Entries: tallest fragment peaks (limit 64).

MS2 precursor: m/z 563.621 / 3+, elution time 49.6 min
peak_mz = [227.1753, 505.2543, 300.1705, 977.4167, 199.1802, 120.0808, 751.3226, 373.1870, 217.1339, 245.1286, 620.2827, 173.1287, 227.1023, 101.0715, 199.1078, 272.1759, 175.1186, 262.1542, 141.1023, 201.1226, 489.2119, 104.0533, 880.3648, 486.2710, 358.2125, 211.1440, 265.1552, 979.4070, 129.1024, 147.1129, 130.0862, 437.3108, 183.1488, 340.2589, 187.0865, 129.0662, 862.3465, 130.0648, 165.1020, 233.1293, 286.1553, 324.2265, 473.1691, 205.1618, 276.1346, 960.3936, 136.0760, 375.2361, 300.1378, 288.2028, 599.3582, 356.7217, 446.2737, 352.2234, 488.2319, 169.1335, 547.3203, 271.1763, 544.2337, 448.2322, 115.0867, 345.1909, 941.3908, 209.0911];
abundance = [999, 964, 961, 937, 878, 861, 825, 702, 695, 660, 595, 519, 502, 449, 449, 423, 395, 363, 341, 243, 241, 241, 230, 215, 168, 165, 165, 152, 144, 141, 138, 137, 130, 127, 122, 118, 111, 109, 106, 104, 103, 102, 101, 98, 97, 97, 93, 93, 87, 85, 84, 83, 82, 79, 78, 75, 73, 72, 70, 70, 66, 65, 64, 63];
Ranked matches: {"LLLPFQPEMDGC[+57.0215]IR": "99%"}
Mods: carbamidomethylation on C12
Calculated monoisotopic mass: 1687.8426 Da
Explained intensity: 70%
Backbone bonds with an ion: 11 of 13
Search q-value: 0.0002
Observed mass: 1687.841 Da
Order not shown by the fragments: F5-Q6
Fragment assignments: Imm-Q at 101.07, Imm-M at 104.05, Imm-F at 120.08, y1 at 175.12, int(LP-28) at 183.15, int(PE-28) at 199.11, a2 at 199.18, int(PE-18) at 209.09, int(LP) at 211.14, int(PF-28) at 217.13, int(PE) at 227.10, b2 at 227.18, int(PF) at 245.13, y2-17 at 271.18, int(FQ) at 276.13, y2 at 288.20, int(LLP) at 324.23, b3 at 340.26, int(LPF) at 358.21, int(PFQ) at 373.19, b4 at 437.31, y3 at 448.23, int(PEMD) at 473.17, int(LPFQ) at 486.27, y4-17 at 488.23, y8^2 at 489.21, y4 at 505.25, y9-18^2 at 544.23, y5 at 620.28, y6 at 751.32, y7-18 at 862.35, y7 at 880.36, y8-17 at 960.39, y8 at 977.42

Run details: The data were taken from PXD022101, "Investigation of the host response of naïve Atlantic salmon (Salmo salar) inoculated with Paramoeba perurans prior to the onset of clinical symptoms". The sample under study is from Salmo salar. Conditions of this sample: material: blood serum. Cleavage enzyme: trypsin. Spectra were acquired by HCD fragmentation; the instrument was Q Exactive.